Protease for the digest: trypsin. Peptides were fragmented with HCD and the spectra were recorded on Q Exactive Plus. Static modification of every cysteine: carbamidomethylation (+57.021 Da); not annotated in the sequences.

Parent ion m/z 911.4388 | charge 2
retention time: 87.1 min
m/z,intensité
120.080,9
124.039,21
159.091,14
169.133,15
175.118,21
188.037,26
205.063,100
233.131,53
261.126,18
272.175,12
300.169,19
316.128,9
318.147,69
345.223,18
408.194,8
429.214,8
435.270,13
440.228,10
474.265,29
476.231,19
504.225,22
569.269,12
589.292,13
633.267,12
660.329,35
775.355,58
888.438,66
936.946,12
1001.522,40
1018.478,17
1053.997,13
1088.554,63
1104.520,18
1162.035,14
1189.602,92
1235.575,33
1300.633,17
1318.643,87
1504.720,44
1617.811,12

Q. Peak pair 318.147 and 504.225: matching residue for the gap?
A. The interval measures 186.078 and matches tryptophan (W), residue mass 186.079.

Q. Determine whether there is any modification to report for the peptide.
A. Yes (oxidation on M2).

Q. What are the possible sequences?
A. GM[Oxidation]LWETSLLDADEGIR (confidence 0.99)

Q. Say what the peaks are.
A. y1 at 175.12 | y3 at 345.22 | y4 at 474.27 | y5 at 589.29 | y6 at 660.33 | y7 at 775.36 | y8 at 888.44 | y9 at 1001.52 | y10 at 1088.55 | y11 at 1189.60 | y12 at 1318.64 | y13 at 1504.72 | y14 at 1617.81 | b2 at 205.06 | b3 at 318.15 | b4 at 504.23 | b5 at 633.27 | y12-H2O at 1300.63 | b4-CH4SO at 440.23 | b5-CH4SO at 569.27 | a4 at 476.23 | internal-M[Oxidation]L-CO at 233.13 | internal-M[Oxidation]L at 261.13 | internal-LW-CO at 272.18 | internal-LW at 300.17 | internal-WE at 316.13 | internal-LWE at 429.21 | imm(W) at 159.09

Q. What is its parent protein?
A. Citrate synthase (AXG93_1459s1010, A0A176WB53), residues 75 to 90 (not unique: other genes encoding it, 1).

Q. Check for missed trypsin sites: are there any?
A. No missed cleavages.

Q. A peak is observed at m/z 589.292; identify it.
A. The ion y5 accounts for m/z 589.292: the last 5 residues (DEGIR), charge 1+.

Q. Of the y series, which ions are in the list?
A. y1, y3, y4, y5, y6, y7, y8, y9, y10, y11, y12, y13 and y14.